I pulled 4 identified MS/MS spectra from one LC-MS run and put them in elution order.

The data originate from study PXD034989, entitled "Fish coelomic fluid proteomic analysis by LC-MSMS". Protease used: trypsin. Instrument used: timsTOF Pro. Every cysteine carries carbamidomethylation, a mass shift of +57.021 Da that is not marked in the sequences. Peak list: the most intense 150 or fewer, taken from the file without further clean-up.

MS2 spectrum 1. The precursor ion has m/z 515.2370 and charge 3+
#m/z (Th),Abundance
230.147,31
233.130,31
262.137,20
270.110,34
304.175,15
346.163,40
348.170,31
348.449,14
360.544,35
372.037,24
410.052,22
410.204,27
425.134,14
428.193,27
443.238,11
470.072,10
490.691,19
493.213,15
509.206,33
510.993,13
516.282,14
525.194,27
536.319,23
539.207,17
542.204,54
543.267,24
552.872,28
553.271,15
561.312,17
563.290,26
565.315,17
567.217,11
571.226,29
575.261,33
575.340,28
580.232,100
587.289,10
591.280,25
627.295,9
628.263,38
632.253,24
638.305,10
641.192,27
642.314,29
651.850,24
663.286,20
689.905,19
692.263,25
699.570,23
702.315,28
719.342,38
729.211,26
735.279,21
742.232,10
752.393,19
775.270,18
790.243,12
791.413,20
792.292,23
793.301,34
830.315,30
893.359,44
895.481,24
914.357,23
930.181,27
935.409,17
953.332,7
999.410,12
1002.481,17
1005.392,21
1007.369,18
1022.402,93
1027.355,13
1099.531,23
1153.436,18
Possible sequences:
1) SLAIHETGCNDNGR [0.90]
Calculated mass: 1542.6845 Da | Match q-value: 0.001 | Measured neutral mass: 1542.689 Da
Matched peaks: 571.226 y10-H2O++, 575.261 y5, 580.232 y10++, 628.263 y11-NH3++, 663.286 y12-H2O++, 735.279 y6, 752.393 b7, 775.270 y7-NH3, 791.413 b8-H2O, 792.292 y7, 893.359 y8, 1005.392 y9-NH3, 1022.402 y9

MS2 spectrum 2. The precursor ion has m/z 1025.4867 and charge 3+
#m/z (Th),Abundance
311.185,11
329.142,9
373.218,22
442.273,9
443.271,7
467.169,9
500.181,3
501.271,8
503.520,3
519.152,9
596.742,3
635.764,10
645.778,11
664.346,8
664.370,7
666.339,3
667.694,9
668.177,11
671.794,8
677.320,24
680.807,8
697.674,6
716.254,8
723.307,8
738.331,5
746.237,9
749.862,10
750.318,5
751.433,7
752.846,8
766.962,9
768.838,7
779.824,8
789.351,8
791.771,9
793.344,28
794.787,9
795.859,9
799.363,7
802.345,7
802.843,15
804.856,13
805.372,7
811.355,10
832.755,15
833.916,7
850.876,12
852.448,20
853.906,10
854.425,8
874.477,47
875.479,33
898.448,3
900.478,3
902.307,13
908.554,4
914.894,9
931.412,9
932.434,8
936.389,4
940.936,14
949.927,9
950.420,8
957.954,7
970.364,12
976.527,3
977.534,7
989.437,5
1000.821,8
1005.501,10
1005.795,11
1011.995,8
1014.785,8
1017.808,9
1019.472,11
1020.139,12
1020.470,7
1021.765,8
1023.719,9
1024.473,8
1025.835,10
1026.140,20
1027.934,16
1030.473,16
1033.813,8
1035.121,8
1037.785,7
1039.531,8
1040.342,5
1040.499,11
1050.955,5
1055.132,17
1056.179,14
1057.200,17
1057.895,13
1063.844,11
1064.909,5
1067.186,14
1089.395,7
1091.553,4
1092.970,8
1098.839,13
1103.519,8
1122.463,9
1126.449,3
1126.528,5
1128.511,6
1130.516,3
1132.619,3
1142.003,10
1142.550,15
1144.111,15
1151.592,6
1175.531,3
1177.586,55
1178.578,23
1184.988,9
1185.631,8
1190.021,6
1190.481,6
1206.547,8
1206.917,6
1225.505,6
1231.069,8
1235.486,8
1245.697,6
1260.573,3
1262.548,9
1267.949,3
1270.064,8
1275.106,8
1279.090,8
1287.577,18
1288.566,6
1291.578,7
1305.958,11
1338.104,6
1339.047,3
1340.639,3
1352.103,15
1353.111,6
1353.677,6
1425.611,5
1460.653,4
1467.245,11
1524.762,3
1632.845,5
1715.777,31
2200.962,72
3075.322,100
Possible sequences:
1) EYSEHQLTSDVASSSLYSDTPLYQPTR [0.90]
Calculated mass: 3073.4153 Da | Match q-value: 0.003 | Measured neutral mass: 3073.438 Da
Matched peaks: 373.218 y3, 501.271 y4, 664.346 y5, 671.794 b12-H2O++, 680.807 b12++, 802.345 b15-H2O++, 802.843 b15-NH3++, 811.355 b15++, 874.477 y7, 875.479 y7 13C, 1019.472 prec-H2O+++, 1142.550 y21-NH3++, 1177.586 y10, 1190.481 b10, 1275.106 y23-NH3++, 1279.090 b23-NH3++, 1287.577 b23++, 1340.639 y11, 2200.962 b20

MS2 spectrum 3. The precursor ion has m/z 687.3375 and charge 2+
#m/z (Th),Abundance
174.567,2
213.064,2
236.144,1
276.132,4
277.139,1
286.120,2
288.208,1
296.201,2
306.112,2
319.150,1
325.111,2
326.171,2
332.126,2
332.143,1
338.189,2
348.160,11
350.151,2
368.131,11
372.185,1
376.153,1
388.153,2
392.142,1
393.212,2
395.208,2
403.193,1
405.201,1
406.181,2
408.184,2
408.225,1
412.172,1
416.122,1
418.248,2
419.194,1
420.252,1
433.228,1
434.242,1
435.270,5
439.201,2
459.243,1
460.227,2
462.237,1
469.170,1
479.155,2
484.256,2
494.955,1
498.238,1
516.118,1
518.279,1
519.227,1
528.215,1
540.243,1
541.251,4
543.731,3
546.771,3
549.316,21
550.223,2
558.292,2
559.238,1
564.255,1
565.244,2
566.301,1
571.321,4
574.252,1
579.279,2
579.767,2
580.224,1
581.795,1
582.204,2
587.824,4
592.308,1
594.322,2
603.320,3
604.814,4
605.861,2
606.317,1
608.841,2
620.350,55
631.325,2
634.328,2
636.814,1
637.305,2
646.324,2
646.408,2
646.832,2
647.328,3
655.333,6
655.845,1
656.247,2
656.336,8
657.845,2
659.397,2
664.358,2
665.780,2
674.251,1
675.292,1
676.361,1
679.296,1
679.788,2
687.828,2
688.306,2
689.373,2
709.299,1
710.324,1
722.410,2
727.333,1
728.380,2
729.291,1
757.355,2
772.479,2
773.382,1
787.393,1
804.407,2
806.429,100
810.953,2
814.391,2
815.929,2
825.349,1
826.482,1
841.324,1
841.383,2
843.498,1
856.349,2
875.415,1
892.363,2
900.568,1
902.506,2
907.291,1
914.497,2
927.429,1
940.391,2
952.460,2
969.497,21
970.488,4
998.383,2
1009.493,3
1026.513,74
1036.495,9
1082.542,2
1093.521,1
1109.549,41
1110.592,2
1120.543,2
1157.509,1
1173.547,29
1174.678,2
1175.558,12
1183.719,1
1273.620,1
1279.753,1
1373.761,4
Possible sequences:
1) TVM[+15.9949]GYWANFIR [0.99]
Calculated mass: 1372.6598 Da | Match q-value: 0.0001 | Measured neutral mass: 1372.660 Da
Matched peaks: 348.160 b3, 350.151 internal-YW, 395.208 y6-NH3++, 418.248 y3-NH3, 435.270 y3, 549.316 y4, 550.223 b5-H2O, 603.320 y5-NH3, 604.814 y10-CH4SO++, 620.350 y5, 636.814 y10++, 655.333 prec-CH4SO++, 806.429 y6, 825.349 b7, 952.460 y7-NH3, 969.497 y7, 1009.493 y8-NH3, 1026.513 y8, 1109.549 y9-CH4SO, 1173.547 y9

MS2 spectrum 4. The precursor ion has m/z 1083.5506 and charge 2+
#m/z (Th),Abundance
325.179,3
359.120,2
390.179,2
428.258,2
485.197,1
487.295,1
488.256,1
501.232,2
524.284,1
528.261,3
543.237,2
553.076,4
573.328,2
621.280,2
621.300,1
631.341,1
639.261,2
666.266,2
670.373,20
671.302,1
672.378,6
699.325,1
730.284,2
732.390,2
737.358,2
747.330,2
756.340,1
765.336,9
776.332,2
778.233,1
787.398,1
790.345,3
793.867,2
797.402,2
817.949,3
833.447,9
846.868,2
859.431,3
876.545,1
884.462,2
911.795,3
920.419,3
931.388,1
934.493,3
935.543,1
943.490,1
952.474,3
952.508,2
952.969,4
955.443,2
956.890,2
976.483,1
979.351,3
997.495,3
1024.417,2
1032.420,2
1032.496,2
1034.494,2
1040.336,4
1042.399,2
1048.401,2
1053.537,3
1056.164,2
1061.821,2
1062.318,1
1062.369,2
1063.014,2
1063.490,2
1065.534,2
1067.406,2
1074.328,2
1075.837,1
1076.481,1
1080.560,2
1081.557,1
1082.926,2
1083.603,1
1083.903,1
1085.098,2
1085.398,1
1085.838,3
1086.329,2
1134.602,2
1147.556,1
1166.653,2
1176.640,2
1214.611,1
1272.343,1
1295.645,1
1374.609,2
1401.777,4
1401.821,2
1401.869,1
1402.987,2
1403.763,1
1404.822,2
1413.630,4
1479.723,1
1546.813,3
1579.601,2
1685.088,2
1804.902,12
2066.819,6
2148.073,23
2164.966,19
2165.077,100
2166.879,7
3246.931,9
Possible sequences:
1) YVVSGDGSPGLSITYPSPLEK [0.99]
Calculated mass: 2165.0892 Da | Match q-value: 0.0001 | Measured neutral mass: 2165.087 Da
Matched peaks: 488.256 b5-H2O, 573.328 y5, 621.280 b6, 670.373 y6, 747.330 b8-H2O, 765.336 b8, 833.447 y7, 859.431 y17++, 934.493 y8, 943.490 y19-H2O++, 952.474 y19++, 952.969 y19++ 13C, 1032.496 b11, 1134.602 y10, 1214.611 b13-H2O, 1401.777 y13, 1804.902 y18